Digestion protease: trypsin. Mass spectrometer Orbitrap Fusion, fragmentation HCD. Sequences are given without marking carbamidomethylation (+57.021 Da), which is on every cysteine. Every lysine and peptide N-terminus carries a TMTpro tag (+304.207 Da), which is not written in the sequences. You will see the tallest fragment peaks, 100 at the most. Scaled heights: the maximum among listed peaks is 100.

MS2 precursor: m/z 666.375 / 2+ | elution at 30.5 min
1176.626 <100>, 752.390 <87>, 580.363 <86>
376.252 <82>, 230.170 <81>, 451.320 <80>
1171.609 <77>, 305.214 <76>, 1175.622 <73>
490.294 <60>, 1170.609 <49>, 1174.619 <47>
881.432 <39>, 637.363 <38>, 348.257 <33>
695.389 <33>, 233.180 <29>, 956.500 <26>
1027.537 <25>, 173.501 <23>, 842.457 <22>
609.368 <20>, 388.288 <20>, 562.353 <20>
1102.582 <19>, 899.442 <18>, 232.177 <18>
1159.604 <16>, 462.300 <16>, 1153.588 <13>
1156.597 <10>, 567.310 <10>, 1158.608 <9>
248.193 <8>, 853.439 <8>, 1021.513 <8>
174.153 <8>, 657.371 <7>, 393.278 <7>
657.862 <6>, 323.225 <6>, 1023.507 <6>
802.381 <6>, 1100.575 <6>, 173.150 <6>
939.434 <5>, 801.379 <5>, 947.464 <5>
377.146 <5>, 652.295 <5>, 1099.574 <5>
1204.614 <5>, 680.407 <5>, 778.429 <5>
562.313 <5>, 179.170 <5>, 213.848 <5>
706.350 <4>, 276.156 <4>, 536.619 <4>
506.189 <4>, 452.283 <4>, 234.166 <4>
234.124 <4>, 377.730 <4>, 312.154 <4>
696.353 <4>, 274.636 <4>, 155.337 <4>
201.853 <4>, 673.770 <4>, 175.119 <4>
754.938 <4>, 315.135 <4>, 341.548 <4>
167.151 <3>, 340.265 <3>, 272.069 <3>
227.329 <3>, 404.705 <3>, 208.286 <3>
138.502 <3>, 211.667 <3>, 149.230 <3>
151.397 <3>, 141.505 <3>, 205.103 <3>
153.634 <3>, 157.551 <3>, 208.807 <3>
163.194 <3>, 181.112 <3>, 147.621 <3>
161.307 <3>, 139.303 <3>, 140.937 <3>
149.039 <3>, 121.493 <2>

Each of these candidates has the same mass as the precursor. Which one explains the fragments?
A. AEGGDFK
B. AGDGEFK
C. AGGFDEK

C = AGGFDEK.

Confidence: 95%
Matched peaks: 451.320: y1 | 580.363: y2 | 695.389: y3 | 842.457: y4 | 956.500: y6 | 376.252: b1 | 490.294: b3 | 637.363: b4 | 752.390: b5 | 881.432: b6 | 562.353: y2-H2O | 348.257: a1 | 462.300: a3 | 609.368: a4 | 853.439: a6 | 657.371: prec-H2O 2+ | 657.862: prec-NH3 2+ | 377.146: int(GGFD) | 305.214: intact tag